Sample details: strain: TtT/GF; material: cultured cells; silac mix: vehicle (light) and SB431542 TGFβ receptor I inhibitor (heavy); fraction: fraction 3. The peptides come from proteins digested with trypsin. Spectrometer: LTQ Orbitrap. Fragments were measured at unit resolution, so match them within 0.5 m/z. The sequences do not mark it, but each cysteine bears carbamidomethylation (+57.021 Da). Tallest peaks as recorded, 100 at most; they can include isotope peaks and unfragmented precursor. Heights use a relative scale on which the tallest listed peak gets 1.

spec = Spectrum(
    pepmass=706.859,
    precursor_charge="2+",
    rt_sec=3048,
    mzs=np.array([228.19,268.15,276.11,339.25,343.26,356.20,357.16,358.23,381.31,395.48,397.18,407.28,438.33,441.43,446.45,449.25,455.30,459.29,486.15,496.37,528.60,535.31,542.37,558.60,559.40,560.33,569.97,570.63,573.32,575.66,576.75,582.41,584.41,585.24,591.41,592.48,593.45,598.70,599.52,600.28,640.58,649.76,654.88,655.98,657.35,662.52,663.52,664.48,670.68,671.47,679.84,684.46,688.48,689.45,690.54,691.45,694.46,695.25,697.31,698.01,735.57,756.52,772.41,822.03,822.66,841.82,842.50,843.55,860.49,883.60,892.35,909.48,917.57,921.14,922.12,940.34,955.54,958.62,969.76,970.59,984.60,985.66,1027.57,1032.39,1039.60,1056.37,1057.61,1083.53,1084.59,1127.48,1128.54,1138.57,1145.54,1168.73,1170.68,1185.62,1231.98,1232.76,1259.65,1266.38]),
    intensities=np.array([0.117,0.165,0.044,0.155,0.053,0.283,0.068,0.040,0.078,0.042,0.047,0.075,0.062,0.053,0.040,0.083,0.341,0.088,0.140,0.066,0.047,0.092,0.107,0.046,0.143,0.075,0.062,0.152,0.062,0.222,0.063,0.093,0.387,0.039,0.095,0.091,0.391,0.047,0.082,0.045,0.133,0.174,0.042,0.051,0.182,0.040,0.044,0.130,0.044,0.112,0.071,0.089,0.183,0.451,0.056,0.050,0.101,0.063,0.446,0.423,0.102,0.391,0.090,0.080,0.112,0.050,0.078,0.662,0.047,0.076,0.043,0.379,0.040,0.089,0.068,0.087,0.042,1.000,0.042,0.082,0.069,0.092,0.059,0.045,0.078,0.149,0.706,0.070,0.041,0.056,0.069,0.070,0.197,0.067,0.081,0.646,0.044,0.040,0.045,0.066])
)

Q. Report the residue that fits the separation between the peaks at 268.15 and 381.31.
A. Peak-to-peak difference 113.16; matches leucine or isoleucine (L/I), residue mass 113.08.

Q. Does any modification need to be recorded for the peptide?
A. Yes, specifically a heavy SILAC label on R12.

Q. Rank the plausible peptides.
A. NIQVDSPYDISR(+6)
Estimated confidence: 99%

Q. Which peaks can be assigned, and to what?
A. 958.62 = y8+; 1057.61 = y9+; 843.55 = y7+; 1185.62 = y10+; 698.01 = prec-H2O++; 756.52 = y6+; 593.45 = y10++; 455.30 = b4+; 356.20 = b3+; 1145.54 = b10+; 657.35 = b6+; 268.15 = y2+; 339.25 = b3-NH3+; 228.19 = b2+; 542.37 = a5+; 1039.60 = y9-H2O+; 381.31 = y3+; 1128.54 = b10-NH3+; 357.16 = b3+ isotope; 496.37 = y4+; 438.33 = b4-NH3+; 1127.48 = b10-H2O+; 1032.39 = b9+; 917.57 = b8+